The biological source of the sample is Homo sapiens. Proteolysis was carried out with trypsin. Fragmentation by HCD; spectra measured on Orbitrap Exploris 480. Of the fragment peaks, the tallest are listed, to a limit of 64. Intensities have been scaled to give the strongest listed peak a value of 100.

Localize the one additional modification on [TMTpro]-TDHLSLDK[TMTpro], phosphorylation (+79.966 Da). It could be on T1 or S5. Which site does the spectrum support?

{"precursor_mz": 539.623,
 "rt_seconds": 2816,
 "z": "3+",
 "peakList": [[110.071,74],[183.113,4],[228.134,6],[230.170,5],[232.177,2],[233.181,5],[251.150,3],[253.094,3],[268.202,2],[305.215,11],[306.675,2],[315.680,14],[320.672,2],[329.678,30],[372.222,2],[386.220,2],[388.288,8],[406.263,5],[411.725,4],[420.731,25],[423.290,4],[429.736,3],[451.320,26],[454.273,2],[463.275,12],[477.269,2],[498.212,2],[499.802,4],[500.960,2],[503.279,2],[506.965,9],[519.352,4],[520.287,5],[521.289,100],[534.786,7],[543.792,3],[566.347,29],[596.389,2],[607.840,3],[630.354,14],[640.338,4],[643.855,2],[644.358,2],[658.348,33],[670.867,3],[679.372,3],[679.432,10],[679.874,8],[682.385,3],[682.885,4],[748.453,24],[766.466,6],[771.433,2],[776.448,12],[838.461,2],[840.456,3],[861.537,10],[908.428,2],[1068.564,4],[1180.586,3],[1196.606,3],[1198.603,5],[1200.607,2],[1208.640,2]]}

It is S5, and not T1, that fits b3^2 at 329.678, b2 at 521.289 and b3 at 658.348. S5 is the site: [TMTpro]-TDHLS[Phospho]LDK[TMTpro].

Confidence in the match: 0.99
Assignments: 451.320 (y1), 566.347 (y2), 679.432 (y3), 406.263 (b1), 521.289 (b2), 658.348 (b3), 329.678 (b3^2), 771.433 (b4), 386.220 (b4^2), 748.453 (y4-H3PO4), 861.537 (y5-H3PO4), 499.802 (y6-H3PO4^2), 503.279 (b2-H2O), 640.338 (b3-H2O), 320.672 (b3-H2O^2), 840.456 (b5-H3PO4), 420.731 (b5-H3PO4^2), 477.269 (b6-H3PO4^2), 1068.564 (b7-H3PO4), 534.786 (b7-H3PO4^2), 630.354 (a3), 506.965 (precursor-H3PO4^3), 251.150 (HL internal), 253.094 (DH internal), 110.071 (imm(H)), 305.215 (cleaved tag)